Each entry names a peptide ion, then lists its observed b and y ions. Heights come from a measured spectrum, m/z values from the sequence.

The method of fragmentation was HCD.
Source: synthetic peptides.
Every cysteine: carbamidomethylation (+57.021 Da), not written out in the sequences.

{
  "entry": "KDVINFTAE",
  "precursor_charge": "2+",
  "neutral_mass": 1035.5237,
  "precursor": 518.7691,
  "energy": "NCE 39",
  "data": [
  {"productMz": 148.060, "I": 100, "ion": "y1"},
  {"productMz": 219.098, "I": 44, "ion": "y2"},
  {"productMz": 244.129, "I": 16, "ion": "b2"},
  {"productMz": 320.145, "I": 2, "ion": "y3"},
  {"productMz": 343.198, "I": 16, "ion": "b3"},
  {"productMz": 456.282, "I": 18, "ion": "b4"},
  {"productMz": 570.325, "I": 18, "ion": "b5"},
  {"productMz": 717.393, "I": 10, "ion": "b6"},
  {"productMz": 818.441, "I": 5, "ion": "b7"}
]
}

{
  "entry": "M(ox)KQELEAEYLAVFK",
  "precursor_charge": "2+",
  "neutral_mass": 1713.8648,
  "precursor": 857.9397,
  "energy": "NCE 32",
  "data": [
  {"productMz": 147.113, "I": 29, "ion": "y1"},
  {"productMz": 276.138, "I": 82, "ion": "b2"},
  {"productMz": 294.181, "I": 100, "ion": "y2"},
  {"productMz": 393.250, "I": 37, "ion": "y3"},
  {"productMz": 404.196, "I": 52, "ion": "b3"},
  {"productMz": 464.287, "I": 47, "ion": "y4"},
  {"productMz": 488.226, "I": 11, "ion": "b8++"},
  {"productMz": 533.239, "I": 22, "ion": "b4"},
  {"productMz": 569.758, "I": 30, "ion": "b9++"},
  {"productMz": 577.371, "I": 21, "ion": "y5"},
  {"productMz": 626.300, "I": 16, "ion": "b10++"},
  {"productMz": 646.323, "I": 17, "ion": "b5"},
  {"productMz": 661.818, "I": 9, "ion": "b11++"},
  {"productMz": 711.353, "I": 17, "ion": "b12++"},
  {"productMz": 740.434, "I": 32, "ion": "y6"},
  {"productMz": 775.365, "I": 13, "ion": "b6"},
  {"productMz": 784.422, "I": 19, "ion": "y13++"},
  {"productMz": 846.403, "I": 12, "ion": "b7"},
  {"productMz": 869.477, "I": 24, "ion": "y7"},
  {"productMz": 940.514, "I": 51, "ion": "y8"},
  {"productMz": 975.445, "I": 22, "ion": "b8"},
  {"productMz": 1069.556, "I": 70, "ion": "y9"},
  {"productMz": 1138.509, "I": 19, "ion": "b9"},
  {"productMz": 1182.641, "I": 52, "ion": "y10"},
  {"productMz": 1251.593, "I": 8, "ion": "b10"},
  {"productMz": 1311.683, "I": 59, "ion": "y11"},
  {"productMz": 1322.630, "I": 13, "ion": "b11"},
  {"productMz": 1421.698, "I": 12, "ion": "b12"},
  {"productMz": 1439.742, "I": 44, "ion": "y12"},
  {"productMz": 1567.837, "I": 2, "ion": "y13"}
]
}

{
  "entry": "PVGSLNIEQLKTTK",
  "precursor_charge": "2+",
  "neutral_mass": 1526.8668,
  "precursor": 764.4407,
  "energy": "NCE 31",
  "data": [
  {"productMz": 147.113, "I": 17, "ion": "y1"},
  {"productMz": 197.128, "I": 66, "ion": "b2"},
  {"productMz": 248.160, "I": 23, "ion": "y2"},
  {"productMz": 254.150, "I": 37, "ion": "b3"},
  {"productMz": 341.182, "I": 37, "ion": "b4"},
  {"productMz": 349.208, "I": 54, "ion": "y3"},
  {"productMz": 454.266, "I": 15, "ion": "b5"},
  {"productMz": 477.303, "I": 32, "ion": "y4"},
  {"productMz": 537.811, "I": 5, "ion": "y9++"},
  {"productMz": 568.309, "I": 22, "ion": "b6"},
  {"productMz": 590.387, "I": 19, "ion": "y5"},
  {"productMz": 594.353, "I": 6, "ion": "y10++"},
  {"productMz": 637.869, "I": 7, "ion": "y11++"},
  {"productMz": 640.864, "I": 5, "ion": "b12++"},
  {"productMz": 666.380, "I": 81, "ion": "y12++"},
  {"productMz": 681.393, "I": 22, "ion": "b7"},
  {"productMz": 691.388, "I": 6, "ion": "b13++"},
  {"productMz": 715.914, "I": 38, "ion": "y13++"},
  {"productMz": 718.446, "I": 21, "ion": "y6"},
  {"productMz": 810.436, "I": 10, "ion": "b8"},
  {"productMz": 847.488, "I": 67, "ion": "y7"},
  {"productMz": 938.494, "I": 12, "ion": "b9"},
  {"productMz": 960.572, "I": 33, "ion": "y8"},
  {"productMz": 1051.578, "I": 13, "ion": "b10"},
  {"productMz": 1074.615, "I": 70, "ion": "y9"},
  {"productMz": 1179.673, "I": 9, "ion": "b11"},
  {"productMz": 1187.699, "I": 27, "ion": "y10"},
  {"productMz": 1274.731, "I": 17, "ion": "y11"},
  {"productMz": 1280.721, "I": 4, "ion": "b12"},
  {"productMz": 1331.753, "I": 100, "ion": "y12"},
  {"productMz": 1381.769, "I": 2, "ion": "b13"},
  {"productMz": 1430.821, "I": 12, "ion": "y13"}
]
}

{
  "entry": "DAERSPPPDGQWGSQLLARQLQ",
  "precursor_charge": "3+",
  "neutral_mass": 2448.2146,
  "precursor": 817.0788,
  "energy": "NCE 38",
  "data": [
  {"productMz": 147.076, "I": 100, "ion": "y1"},
  {"productMz": 187.071, "I": 14, "ion": "b2"},
  {"productMz": 260.160, "I": 17, "ion": "y2"},
  {"productMz": 328.654, "I": 14, "ion": "b6++"},
  {"productMz": 377.180, "I": 10, "ion": "b7++"},
  {"productMz": 472.215, "I": 17, "ion": "b4"},
  {"productMz": 544.320, "I": 12, "ion": "y4"},
  {"productMz": 559.247, "I": 37, "ion": "b5"},
  {"productMz": 615.357, "I": 22, "ion": "y5"},
  {"productMz": 656.300, "I": 7, "ion": "b6"},
  {"productMz": 728.441, "I": 24, "ion": "y6"},
  {"productMz": 753.353, "I": 7, "ion": "b7"},
  {"productMz": 800.416, "I": 6, "ion": "y14++"},
  {"productMz": 841.525, "I": 15, "ion": "y7"},
  {"productMz": 965.432, "I": 30, "ion": "b9"},
  {"productMz": 969.584, "I": 11, "ion": "y8"},
  {"productMz": 1022.454, "I": 10, "ion": "b10"},
  {"productMz": 1031.509, "I": 13, "ion": "b19++"},
  {"productMz": 1056.616, "I": 10, "ion": "y9"},
  {"productMz": 1113.637, "I": 23, "ion": "y10"},
  {"productMz": 1150.512, "I": 25, "ion": "b11"},
  {"productMz": 1299.717, "I": 6, "ion": "y11"}
]
}